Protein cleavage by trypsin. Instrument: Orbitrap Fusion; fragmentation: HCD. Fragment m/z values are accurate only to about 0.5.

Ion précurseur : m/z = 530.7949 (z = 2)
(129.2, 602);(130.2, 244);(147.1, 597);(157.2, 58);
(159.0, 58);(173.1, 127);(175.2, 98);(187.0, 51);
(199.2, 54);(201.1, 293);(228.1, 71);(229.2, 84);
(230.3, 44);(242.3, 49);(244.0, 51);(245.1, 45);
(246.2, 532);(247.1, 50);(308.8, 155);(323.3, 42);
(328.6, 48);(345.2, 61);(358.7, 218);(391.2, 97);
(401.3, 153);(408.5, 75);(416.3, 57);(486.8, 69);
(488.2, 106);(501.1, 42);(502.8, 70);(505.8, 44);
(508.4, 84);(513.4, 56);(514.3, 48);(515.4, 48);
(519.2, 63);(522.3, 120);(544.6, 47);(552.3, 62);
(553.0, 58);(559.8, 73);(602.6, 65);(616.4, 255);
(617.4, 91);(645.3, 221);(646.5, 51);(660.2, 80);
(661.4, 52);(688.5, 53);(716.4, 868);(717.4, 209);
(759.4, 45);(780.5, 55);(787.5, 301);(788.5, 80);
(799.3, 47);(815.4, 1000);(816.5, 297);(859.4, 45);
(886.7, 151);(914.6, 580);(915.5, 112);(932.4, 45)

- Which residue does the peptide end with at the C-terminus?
  Residue: lysine (K).

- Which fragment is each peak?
  147.1 y1 | 246.2 y2 | 345.2 y3 | 416.3 y4 | 401.3 b3 | 645.3 b5 | 716.4 b6 | 358.7 b6^2 | 815.4 b7 | 914.6 b8 | 228.1 y2-18 | 229.2 y2-17 | 129.2 a1 | 787.5 a7 | 646.5 b5 13C | 717.4 b6 13C | 816.5 b7 13C | 915.5 b8 13C

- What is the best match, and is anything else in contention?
  REDMLAVVK
P(correct): 99%

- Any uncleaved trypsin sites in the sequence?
  1, on the C-terminal side of R1.

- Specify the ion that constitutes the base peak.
  The ion at m/z 815.4 is b7, corresponding to the first 7 residues (REDMLAV), charge 1+.

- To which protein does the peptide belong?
  DNA-directed RNA polymerase subunit beta (rpoB, A9W8N8), residues 430 to 438.